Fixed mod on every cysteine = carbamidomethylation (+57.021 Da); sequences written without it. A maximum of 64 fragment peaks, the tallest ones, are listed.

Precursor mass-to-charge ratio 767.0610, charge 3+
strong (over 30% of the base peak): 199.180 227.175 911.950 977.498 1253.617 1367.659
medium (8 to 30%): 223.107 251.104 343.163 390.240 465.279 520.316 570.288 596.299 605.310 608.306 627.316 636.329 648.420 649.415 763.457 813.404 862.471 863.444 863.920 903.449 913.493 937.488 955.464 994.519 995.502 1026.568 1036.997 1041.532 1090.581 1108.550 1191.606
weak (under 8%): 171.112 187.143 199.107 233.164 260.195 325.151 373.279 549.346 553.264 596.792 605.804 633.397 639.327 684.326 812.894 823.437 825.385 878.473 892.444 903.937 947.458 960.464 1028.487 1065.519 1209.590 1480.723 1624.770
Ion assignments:
549.346	y4
648.420	y5 +V
763.457	y6 +D
878.473	y7 +D
1041.532	y8 +Y
1253.617	y10 +PD
627.316	y10^2
1367.659	y11 +N
684.326	y11^2
1480.723	y12 +I
1624.770	y14 +GS
812.894	y14^2
911.950	y16^2 +PT
955.464	y17^2 +S
1036.997	y18^2 +Y
227.175	b2 +LI
390.240	b3 +Y
903.449	y16-17^2
1028.487	y18-17^2
199.180	a2
171.112	int. PT-28
199.107	int. PT
223.107	int. YS-28
251.104	int. YS
343.163	int. SPTG
570.288	int. PTGSIN
Hits:
- LIYSPTGSINPDYDDVRVFK 0.99
Modified residues: none
Chemical formula: C105H159N25O33
Precursor error: +3.5 ppm
Explained intensity: 57%
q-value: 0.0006
Precursor neutral mass: 2298.161 Da
Likely also present: IITHPNFNGNTLDNDIM(+15.99)LIK, charge 3, m/z 767.06; its peaks: y2 260.195, y3 373.279, b4 465.279, y4 520.316, y5 633.397, y7 862.471, b8 937.488, y8 977.498, y9 1090.581, b10 1108.550

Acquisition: The sample was prepared from Nasonia vitripennis. The sample was digested using trypsin. Spectra from Q Exactive HF.